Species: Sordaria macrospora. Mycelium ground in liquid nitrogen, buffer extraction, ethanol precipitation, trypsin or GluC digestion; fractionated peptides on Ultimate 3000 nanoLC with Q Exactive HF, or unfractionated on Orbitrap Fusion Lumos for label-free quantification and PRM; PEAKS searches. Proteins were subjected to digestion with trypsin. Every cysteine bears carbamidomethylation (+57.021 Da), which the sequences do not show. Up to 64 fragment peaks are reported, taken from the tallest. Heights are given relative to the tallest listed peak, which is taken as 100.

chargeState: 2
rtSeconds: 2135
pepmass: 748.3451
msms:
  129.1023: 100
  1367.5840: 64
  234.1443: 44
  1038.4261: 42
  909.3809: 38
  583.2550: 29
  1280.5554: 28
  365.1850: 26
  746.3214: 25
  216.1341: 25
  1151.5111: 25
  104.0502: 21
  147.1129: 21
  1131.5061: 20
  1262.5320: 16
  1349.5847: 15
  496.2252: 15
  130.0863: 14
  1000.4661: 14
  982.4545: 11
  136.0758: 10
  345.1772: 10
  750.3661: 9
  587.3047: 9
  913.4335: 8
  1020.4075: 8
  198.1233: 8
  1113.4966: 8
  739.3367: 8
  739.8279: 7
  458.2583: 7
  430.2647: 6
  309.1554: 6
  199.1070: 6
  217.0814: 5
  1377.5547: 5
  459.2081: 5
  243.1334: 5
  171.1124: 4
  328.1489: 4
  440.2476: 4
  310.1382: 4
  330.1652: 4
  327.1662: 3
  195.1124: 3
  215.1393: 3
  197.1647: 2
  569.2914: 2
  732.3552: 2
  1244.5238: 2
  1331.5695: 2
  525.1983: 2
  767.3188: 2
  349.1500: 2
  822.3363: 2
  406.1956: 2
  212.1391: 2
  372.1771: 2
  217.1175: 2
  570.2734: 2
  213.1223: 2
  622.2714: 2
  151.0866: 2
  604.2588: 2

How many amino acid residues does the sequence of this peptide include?
12 residues long.

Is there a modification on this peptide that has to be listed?
No, nothing to report.

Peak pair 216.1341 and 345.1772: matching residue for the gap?
The distance between the peaks is 129.0431, which fits the residue mass of glutamate (E), 129.0426.

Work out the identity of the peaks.
y1 +K = 147.1129, y2 +S = 234.1443, y3 +M = 365.1850, y4 +M = 496.2252, y5 +S = 583.2550, y6 +Y = 746.3214, y7 +Y = 909.3809, y8 +E = 1038.4261, y9 +L = 1151.5111, y10 +E = 1280.5554, y11 +S = 1367.5840, b2 +KS = 216.1341, b3 +E = 345.1772, b4 +L = 458.2583, b5 +E = 587.3047, b6 +Y = 750.3661, b7 +Y = 913.4335, b8 +S = 1000.4661, b9 +M = 1131.5061, b10 +M = 1262.5320, b11 +S = 1349.5847, y1-H2O = 129.1023, y1-NH3 = 130.0863, y2-NH3 = 217.1175, y8-H2O = 1020.4075, b2-H2O = 198.1233, b2-NH3 = 199.1070, b3-H2O = 327.1662, b3-NH3 = 328.1489, b4-H2O = 440.2476, b5-H2O = 569.2914, b5-NH3 = 570.2734, b6-H2O = 732.3552, b8-H2O = 982.4545, b9-H2O = 1113.4966, b10-H2O = 1244.5238, b11-H2O = 1331.5695, a4 = 430.2647, parent-H2O^2+ = 739.3367, parent-NH3^2+ = 739.8279, int(EL-CO) = 215.1393, int(SE) = 217.0814, int(EL) = 243.1334, int(SEL) = 330.1652, int(ELE) = 372.1771, int(LEY) = 406.1956, int(SELE) = 459.2081, imm M = 104.0502, imm Y = 136.0758

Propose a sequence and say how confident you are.
KSELEYYSMMSK
Match probability: 0.99

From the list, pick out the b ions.
b2, b3, b4, b5, b6, b7, b8, b9, b10 and b11.

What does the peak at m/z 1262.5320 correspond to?
m/z 1262.5320 is b10: the first 10 residues (KSELEYYSMM), charge 1+.

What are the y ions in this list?
y1, y2, y3, y4, y5, y6, y7, y8, y9, y10 and y11.